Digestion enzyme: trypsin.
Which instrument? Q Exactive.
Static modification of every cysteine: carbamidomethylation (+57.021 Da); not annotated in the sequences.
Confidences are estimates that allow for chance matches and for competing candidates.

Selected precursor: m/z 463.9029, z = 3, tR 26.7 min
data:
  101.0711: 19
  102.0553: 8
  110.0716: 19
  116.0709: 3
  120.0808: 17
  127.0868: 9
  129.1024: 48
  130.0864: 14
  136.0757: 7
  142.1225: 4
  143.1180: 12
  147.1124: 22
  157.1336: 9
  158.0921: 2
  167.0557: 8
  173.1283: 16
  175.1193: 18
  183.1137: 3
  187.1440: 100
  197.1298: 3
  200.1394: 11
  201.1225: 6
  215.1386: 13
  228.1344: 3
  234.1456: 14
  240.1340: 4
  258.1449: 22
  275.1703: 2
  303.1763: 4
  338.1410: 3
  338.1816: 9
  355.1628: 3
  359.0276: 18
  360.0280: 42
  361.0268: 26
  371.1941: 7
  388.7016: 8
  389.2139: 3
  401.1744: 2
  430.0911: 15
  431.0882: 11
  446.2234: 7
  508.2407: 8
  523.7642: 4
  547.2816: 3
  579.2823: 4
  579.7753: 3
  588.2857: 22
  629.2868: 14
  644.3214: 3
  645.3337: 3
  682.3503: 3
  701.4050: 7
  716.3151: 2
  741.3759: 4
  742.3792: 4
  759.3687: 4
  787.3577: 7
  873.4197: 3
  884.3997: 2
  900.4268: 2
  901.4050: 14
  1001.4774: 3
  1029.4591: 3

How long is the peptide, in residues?
The peptide has 12 residues.

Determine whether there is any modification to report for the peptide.
Nope.

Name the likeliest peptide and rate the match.
TLEDRIDSANQK
P(correct): 99%
Next best: none close

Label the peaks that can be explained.
  187.14 a2
  129.10 y1-H2O
  147.11 y1
  258.14 y2-NH3
  588.29 y10++
  101.07 imm. Q
  130.09 y1-NH3
  215.14 b2
  102.06 imm. E
  523.76 y9++
  579.28 y10-H2O++
  547.28 y5
  579.78 y10-NH3++
  389.21 y3
  197.13 b2-H2O
  401.17 EDR internal
  275.17 y2

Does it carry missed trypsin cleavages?
1 missed: after R5.

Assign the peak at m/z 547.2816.
The ion y5 accounts for m/z 547.2816: the last 5 residues (SANQK), charge 1+.

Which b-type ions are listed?
b2.